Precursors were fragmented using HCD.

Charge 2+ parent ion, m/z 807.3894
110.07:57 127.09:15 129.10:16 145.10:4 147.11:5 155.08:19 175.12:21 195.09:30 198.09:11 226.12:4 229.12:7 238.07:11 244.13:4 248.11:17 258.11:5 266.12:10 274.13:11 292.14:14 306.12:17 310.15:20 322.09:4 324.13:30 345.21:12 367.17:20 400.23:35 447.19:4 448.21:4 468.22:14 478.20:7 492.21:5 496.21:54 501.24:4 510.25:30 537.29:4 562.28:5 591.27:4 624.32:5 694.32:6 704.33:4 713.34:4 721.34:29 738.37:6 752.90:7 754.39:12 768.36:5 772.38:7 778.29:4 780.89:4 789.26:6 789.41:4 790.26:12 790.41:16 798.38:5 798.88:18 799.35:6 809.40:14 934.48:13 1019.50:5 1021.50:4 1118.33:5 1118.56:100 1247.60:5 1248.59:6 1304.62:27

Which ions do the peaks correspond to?
| m/z | ion |
|---|---|
| 175.12 | y1 +R |
| 400.23 | y3 +PQ |
| 537.29 | y4 +H |
| 624.32 | y5 +S |
| 738.37 | y6 +N |
| 934.48 | y8 +PV |
| 1021.50 | y9 +S |
| 1118.56 | y10 +P |
| 1247.60 | y11 +E |
| 1304.62 | y12 +G |
| 721.34 | y13++ +H |
| 310.15 | b3 +ATH |
| 367.17 | b4 +G |
| 496.21 | b5 +E |
| 155.08 | b2-H2O |
| 292.14 | b3-H2O |
| 478.20 | b5-H2O |
| 145.10 | a2 |
| 468.22 | a5 |
| 798.38 | parent-H2O++ |
| 798.88 | parent-NH3++ |
| 195.09 | internal HG |
| 226.12 | internal PQ |
| 306.12 | internal HGE-H2O |
| 324.13 | internal HGE |
| 110.07 | immonium H |

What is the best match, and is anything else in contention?
ATHGEPSPVNSHPQR
Chance of being right: 99%